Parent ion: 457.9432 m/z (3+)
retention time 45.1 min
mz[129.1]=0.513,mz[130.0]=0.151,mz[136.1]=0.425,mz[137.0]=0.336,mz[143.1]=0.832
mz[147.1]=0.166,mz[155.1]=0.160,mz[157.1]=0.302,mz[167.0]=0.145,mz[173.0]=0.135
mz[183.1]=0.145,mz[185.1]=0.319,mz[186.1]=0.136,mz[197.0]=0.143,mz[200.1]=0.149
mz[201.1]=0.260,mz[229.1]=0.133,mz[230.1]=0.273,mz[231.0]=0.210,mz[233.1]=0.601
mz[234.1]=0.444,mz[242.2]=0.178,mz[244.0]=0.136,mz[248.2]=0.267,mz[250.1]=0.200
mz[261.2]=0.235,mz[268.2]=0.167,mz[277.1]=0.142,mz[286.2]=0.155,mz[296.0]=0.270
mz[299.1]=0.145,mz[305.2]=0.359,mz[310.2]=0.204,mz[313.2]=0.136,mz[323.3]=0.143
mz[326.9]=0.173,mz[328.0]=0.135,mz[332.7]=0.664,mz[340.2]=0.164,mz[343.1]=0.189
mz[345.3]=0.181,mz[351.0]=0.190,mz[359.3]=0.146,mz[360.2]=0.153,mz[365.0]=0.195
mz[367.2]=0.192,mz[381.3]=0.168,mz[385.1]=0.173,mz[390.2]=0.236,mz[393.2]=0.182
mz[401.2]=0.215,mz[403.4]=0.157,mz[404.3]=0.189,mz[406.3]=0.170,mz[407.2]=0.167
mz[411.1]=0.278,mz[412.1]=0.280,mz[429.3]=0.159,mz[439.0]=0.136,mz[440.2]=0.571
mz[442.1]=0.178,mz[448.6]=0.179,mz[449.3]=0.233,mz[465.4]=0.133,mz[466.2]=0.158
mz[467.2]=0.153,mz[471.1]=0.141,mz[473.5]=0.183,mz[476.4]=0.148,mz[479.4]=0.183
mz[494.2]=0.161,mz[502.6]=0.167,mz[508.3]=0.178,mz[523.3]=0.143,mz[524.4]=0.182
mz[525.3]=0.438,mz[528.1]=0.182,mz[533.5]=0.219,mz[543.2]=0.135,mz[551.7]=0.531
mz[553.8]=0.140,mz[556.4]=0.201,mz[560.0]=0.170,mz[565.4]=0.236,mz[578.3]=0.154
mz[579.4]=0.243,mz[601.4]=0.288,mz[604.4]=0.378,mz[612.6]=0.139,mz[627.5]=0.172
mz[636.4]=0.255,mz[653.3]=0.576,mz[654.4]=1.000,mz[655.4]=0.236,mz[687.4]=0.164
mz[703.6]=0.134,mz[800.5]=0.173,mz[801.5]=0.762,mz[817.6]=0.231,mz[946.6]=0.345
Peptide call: GIVGVENVAELK[Label:13C(6)15N(2)]K[Label:13C(6)15N(2)], fairly high
Chemical formula: C48[13C]12H106N12[15N]4O19
Monoisotopic mass: 1370.8104 Da
Error: -1.9 ppm
Matched intensity: 15%
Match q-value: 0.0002
Organism: Homo sapiens
Order taken from the database: G1-I2, L11-K12
Fragment matches: 143.1 is a2 | 155.1 is y1 | 242.2 is a3 | 404.3 is y3 | 523.3 is y9^2+ | 533.5 is y4 | 551.7 is y10^2+ | 601.4 is y11^2+ | 604.4 is y5 | 703.6 is y6 | 817.6 is y7 | 946.6 is y8

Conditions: Sample organism: Homo sapiens. The sample: strain: HEK293 Flp-In T-REx; material: whole cell lysate; medium: SILAC DMEM high glucose with 10% dialyzed FBS; time: 72 h after siRNA transfection; silac mix: TRABD siRNA versus non-targeting siRNA. Enzymatic digestion was performed using trypsin. Fragmentation: HCD; instrument: Orbitrap Ascend. Fragment masses are of low resolution, good to about 0.5 m/z.